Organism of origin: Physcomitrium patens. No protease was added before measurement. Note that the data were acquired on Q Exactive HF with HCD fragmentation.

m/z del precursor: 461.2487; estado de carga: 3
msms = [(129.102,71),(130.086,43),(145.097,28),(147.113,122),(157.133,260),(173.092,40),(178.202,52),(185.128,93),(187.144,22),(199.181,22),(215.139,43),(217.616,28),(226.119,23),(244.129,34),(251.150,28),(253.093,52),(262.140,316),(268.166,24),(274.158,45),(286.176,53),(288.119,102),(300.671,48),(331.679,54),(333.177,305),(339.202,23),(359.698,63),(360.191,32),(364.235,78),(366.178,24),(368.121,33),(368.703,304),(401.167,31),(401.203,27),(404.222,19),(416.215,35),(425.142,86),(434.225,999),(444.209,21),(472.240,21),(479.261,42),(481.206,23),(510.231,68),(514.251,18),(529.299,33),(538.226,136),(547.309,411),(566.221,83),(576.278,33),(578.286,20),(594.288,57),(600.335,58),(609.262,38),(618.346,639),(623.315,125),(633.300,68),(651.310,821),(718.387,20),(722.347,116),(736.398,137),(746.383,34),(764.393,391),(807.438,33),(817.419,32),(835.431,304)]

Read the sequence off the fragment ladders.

Since the precursor at m/z 461.2487 has charge 3+, its neutral mass is 1380.724 Da.

y-ion ladder, read starting at the C-terminus, from H2O plus a proton (19.018):
y1 147.113: +128.095 = K
y2 262.140: +115.027 = D
y3 333.177: +71.037 = A
y4 434.225: +101.048 = T
y5 547.309: +113.084 = L/I
y6 618.346: +71.037 = A
From the end of the y ladder to the whole peptide (MH+): 763.39 = a stretch of undetermined residues

The b ions, taken from the N-terminus, build up from a proton (1.007):
b(n) 364.235: +363.228 = a stretch of undetermined residues
b(n) 479.261: +115.026 = D
b(n) 594.288: +115.027 = D
b(n) 651.310: +57.022 = G
b(n) 764.393: +113.083 = L/I
b(n) 835.431: +71.038 = A

The steps fix [gap 363.228]DDGLALTADK, where a mass stands for residues that they leave open. Mass does not tell L from I, so L stands for either.

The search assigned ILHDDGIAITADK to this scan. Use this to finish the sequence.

- ILH: calculated 363.227, observed 363.228
Its calculated mass is 1380.725 Da, and the precursor gives 1380.724.

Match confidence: 0.99
Peak annotations: y1+ at 147.113; y2+ at 262.140; y3+ at 333.177; y4+ at 434.225; y4++ at 217.616; y5+ at 547.309; y5++ at 274.158; y6+ at 618.346; y11++ at 578.286; b3+ at 364.235; b4+ at 479.261; b5+ at 594.288; b6+ at 651.310; b7+ at 764.393; b8+ at 835.431; y1-H2O+ at 129.102; y1-NH3+ at 130.086; y2-H2O+ at 244.129; y4-H2O+ at 416.215; y5-H2O+ at 529.299; y6-H2O+ at 600.335; y6-H2O++ at 300.671; b5-H2O+ at 576.278; b6-H2O+ at 633.300; b7-H2O+ at 746.383; b8-H2O+ at 817.419; a2+ at 199.181; a6+ at 623.315; a7+ at 736.398; a8+ at 807.438; int(TA-CO) at 145.097; int(IA-CO) at 157.133; int(TA) at 173.092; int(IA) at 185.128; int(IT-CO) at 187.144; int(IT) at 215.139; int(LH) at 251.150; int(HD) at 253.093; int(AIT-H2O) at 268.166; int(AIT) at 286.176; int(TAD) at 288.119; int(LHD) at 366.178; int(HDD) at 368.121; int(DDGI) at 401.167; int(ITAD) at 401.203; int(HDDG) at 425.142; int(LHDD) at 481.206